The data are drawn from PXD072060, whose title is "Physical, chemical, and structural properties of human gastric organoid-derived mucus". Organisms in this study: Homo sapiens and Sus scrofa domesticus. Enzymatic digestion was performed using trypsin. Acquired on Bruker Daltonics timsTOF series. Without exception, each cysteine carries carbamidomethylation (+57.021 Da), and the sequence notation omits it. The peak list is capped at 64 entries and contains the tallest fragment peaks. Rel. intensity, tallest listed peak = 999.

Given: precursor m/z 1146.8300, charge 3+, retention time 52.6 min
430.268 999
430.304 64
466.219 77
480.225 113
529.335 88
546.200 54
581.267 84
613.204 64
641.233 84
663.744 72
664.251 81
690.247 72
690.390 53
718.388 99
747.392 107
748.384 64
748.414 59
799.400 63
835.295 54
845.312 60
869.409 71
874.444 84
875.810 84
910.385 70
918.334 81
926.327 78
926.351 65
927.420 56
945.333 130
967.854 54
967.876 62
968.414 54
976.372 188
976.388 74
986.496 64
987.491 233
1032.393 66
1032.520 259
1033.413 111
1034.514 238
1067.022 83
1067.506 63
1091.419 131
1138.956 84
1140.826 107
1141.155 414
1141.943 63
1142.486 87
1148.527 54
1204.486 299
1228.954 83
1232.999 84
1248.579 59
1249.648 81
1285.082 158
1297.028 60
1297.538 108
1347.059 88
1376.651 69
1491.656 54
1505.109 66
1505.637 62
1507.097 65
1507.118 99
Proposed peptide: ACEDHCVAGCFCPEGTVLDDIGQTGCVPVSK
How sure: fairly confident
Share of listed intensity explained: 35%; Bond coverage: 10 of 30; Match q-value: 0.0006; Protein match: Mucin-5AC (MUC5AC, P98088); Residues whose order the peaks leave open: A1-H5, C6-A8, G9-C12, P13-G15, V17-L18, D19-I21, G22-T24, G25-C26, P28-K31
Interpreted peaks:
430.268 999 y4
430.304 64 ?
466.219 77 ?
480.225 113 ?
529.335 88 y5
546.200 54 ?
581.267 84 ?
613.204 64 b5
641.233 84 ?
663.744 72 ?
664.251 81 ?
690.247 72 ?
690.390 53 ?
718.388 99 ?
747.392 107 ?
748.384 64 ?
748.414 59 ?
799.400 63 ?
835.295 54 ?
845.312 60 ?
869.409 71 ?
874.444 84 ?
875.810 84 b15^2
910.385 70 ?
918.334 81 ?
926.327 78 b16^2
926.351 65 ?
927.420 56 ?
945.333 130 ?
967.854 54 ?
967.876 62 ?
968.414 54 ?
976.372 188 ?
976.388 74 ?
986.496 64 y19^2
987.491 233 ?
1032.393 66 b18^2
1032.520 259 y10
1033.413 111 ?
1034.514 238 ?
1067.022 83 ?
1067.506 63 ?
1091.419 131 ?
1138.956 84 ?
1140.826 107 p-H2O^3
1141.155 414 p-NH3^3
1141.943 63 ?
1142.486 87 ?
1148.527 54 ?
1204.486 299 ?
1228.954 83 ?
1232.999 84 ?
1248.579 59 y23^2
1249.648 81 ?
1285.082 158 ?
1297.028 60 ?
1297.538 108 ?
1347.059 88 b24^2
1376.651 69 ?
1491.656 54 ?
1505.109 66 b27^2
1505.637 62 ?
1507.097 65 ?
1507.118 99 ?